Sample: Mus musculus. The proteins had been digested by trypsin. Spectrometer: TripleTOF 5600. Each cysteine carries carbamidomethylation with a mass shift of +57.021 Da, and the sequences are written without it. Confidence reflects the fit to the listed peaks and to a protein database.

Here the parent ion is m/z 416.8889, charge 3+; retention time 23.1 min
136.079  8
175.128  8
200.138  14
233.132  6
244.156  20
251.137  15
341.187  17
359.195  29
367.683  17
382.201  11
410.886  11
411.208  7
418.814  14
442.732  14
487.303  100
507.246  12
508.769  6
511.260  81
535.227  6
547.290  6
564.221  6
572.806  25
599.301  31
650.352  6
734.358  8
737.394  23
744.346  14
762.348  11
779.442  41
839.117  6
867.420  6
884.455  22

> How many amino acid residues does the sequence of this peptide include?
10 amino acid residues.

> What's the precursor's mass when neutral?
Neutral mass: 1247.645 Da; formula: (m/z − 1.00728) × 3.

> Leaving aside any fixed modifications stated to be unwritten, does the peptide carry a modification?
None.

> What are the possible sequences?
1. NIHFSYPSRK (prob. 0.99)

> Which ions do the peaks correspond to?
487.303,y4+
511.260,y8++
599.301,b5+
737.394,y6+
884.455,y7+
244.156,y4++
200.138,a2+
442.732,y7++
744.346,b6-H2O+
410.886,precursor-H2O+++
762.348,b6+
136.079,Imm-Y
734.358,a6+
411.208,precursor-NH3+++
535.227,internal HFSY
650.352,y5+
867.420,y7-NH3+

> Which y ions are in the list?
y4, y5, y6, y7 and y8.

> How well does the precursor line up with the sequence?
+3.0 ppm, based on a calculated m/z of 416.8876.